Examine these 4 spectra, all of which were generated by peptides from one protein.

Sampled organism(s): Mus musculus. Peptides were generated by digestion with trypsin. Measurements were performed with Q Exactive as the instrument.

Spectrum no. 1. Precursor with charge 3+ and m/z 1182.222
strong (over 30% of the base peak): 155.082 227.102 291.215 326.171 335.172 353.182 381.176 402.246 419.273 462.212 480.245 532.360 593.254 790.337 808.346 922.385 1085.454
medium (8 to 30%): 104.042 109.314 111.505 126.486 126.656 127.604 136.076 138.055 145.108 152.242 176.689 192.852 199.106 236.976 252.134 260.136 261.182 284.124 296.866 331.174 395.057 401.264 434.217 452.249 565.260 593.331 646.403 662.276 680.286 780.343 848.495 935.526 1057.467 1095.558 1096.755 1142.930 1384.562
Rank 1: [+144.1021]-DAMMSQNYSETPGPEVIVNNQC[+57.0215]STTNLQK[+144.1021]
How sure: 99%
Identified fragments:
int PGPE 381.176
b3 462.212
b4 593.254
b7 922.385
int PGPEV 480.245
b6-18 790.337
b8 1085.454
int PE 227.102
y1 291.215
int PEV 326.171
b6 808.346
y2-17 402.246
y2 419.273
y3 532.360
int PG 155.082
int TPGP 353.182
b2 331.174
y6 848.495
a3 434.217
y8 1095.558
y7 935.526
int GPE 284.124
y4 646.403
y2-18 401.264
int PGPEVI 593.331
b5-18 662.276
b1 260.136
b11-18 1384.562
b5 680.286
a4 565.260
int TP 199.106
int PGP 252.134
cleaved tag 145.108
imm Y 136.076

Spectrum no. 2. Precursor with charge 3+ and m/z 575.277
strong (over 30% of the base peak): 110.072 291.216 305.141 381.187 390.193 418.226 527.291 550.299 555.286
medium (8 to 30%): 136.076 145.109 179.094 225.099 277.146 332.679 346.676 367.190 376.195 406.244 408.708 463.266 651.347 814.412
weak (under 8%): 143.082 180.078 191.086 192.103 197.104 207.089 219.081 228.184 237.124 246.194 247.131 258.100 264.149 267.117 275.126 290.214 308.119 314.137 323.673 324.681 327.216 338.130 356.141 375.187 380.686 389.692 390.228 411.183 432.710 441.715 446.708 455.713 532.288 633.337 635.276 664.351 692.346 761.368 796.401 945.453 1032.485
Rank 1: [+144.1021]-C[+57.0215]LHHSMYTSGDK[+144.1021]
How sure: 99%
Identified fragments:
y1 291.216
imm H 110.072
b5(2+) 390.193
b5-18(2+) 381.187
b3 555.286
a3 527.291
b1 305.141
y4 550.299
b2 418.226
b4(2+) 346.676
y5 651.347
y3 463.266
int HS 225.099
imm Y 136.076
cleaved tag 145.109
y6 814.412
a1 277.146
y2 406.244
b6-18(2+) 446.708
int HS-18 207.089
b6(2+) 455.713
int SM-28 191.086
a2 390.228
y8 1032.485
y7 945.453
int HH 275.126
int SM 219.081
a4 664.351
int HSM 356.141
y4-18 532.288
y5-18 633.337
int HH-28 247.131
b4 692.346
b5-18 761.368
int HS-28 197.104
y6-18 796.401
int HSM-18 338.130

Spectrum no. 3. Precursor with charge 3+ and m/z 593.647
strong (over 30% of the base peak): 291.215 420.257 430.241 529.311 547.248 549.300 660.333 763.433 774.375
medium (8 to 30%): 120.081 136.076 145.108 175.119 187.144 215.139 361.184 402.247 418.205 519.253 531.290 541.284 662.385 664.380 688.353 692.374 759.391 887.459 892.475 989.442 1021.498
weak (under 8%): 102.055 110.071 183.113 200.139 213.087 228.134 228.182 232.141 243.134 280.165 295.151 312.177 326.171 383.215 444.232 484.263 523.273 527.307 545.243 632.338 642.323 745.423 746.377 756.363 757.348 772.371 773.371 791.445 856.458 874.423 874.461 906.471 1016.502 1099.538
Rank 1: [+144.1021]-SEGELNLETLEEK[+144.1021]
How sure: 99%
Identified fragments:
b6 774.375
b4 547.248
y3 549.300
y1 291.215
b5 660.333
y2 420.257
y5 763.433
y3-18 531.290
y4 662.385
y2-18 402.247
int TL-28 187.144
b7 887.459
b3 418.205
y6 892.475
a4 519.253
int TL 215.139
cleaved tag 145.108
b2 361.184
int EL 243.134
b9-18 1099.538
a6 746.377
imm E 102.055
int LN 228.134
b8 1016.502
y6-18 874.461
a5 632.338
b1 232.141
b6-18 756.363
b5-18 642.323
int LN-28 200.139
y5-18 745.423
b6-17 757.348

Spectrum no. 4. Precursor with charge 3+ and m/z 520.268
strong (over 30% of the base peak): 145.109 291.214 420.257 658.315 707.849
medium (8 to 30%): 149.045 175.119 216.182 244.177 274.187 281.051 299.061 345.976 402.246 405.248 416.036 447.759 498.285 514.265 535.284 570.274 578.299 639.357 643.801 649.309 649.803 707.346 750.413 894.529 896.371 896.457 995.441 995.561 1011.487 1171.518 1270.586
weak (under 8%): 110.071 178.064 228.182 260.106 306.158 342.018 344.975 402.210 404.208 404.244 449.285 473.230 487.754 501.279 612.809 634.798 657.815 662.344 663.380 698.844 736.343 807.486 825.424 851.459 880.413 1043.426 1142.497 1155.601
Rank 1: [+144.1021]-VC[+57.0215]C[+57.0215]TSK[+144.1021]DEK[+144.1021]
How sure: 99%
Identified fragments:
y8(2+) 658.315
cleaved tag 145.109
y2 420.257
y1 291.214
b7(2+) 570.274
y7(2+) 578.299
y3 535.284
a1 216.182
b1 244.177
y2-18 402.246
y6(2+) 498.285
y5(2+) 447.759
y8-17(2+) 649.803
y6 995.561
y1-17 274.187
precursor-18(3+) 514.265
y8-18(2+) 649.309
b2 404.208
y7 1155.601
y4(2+) 404.244
b8(2+) 634.798
y4 807.486

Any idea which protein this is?
A-kinase anchor protein 4 (Akap4, Q60662).

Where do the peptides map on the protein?
SEGELNLETLEEK (65-77), CLHHSMYTSGDK (246-257), VCCTSKDEK (523-531), DAMMSQNYSETPGPEVIVNNQCSTTNLQK (739-767).

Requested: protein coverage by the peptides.
Residue count: 63 covered of 849 total (7%).